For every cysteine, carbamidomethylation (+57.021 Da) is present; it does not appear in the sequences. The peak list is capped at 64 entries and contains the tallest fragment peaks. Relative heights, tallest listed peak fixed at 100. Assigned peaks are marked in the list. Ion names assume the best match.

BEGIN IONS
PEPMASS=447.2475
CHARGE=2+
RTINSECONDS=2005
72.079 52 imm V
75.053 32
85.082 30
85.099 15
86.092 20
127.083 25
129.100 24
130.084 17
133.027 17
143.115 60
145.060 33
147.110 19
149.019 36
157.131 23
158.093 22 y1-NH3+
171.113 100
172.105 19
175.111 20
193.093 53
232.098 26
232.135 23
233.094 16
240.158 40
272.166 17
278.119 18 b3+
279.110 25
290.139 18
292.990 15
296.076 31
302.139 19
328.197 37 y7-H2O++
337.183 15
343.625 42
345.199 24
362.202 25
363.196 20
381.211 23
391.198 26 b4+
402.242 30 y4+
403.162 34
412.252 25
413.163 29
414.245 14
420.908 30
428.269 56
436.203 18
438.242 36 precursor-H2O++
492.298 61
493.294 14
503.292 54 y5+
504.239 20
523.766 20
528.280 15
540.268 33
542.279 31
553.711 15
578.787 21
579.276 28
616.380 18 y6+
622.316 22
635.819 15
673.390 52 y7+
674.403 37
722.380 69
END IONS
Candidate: GYGLTVAGR
Estimated confidence: confident, 98%
Alternatives: none
Modifications: none | Calculated monoisotopic mass: 892.4767 Da | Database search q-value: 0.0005 | Source protein: GTP cyclohydrolase II (L484_004130, W9S7K9) | Location: 457-465 | Precursor neutral mass: 892.480 Da | Stretches of unproven order: G1-Y2, V6-R9

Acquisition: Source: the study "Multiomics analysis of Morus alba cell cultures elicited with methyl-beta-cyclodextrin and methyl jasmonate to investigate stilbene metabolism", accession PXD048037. The sample analysed here came from Morus alba. Sample details: material: suspension culture cells; extract: total protein, phenol extraction, tryptic digest; time: 24 h. Protease for the digest: trypsin. The spectra come from 6550 iFunnel Q-TOF LC/MS, and fragmentation was by CID.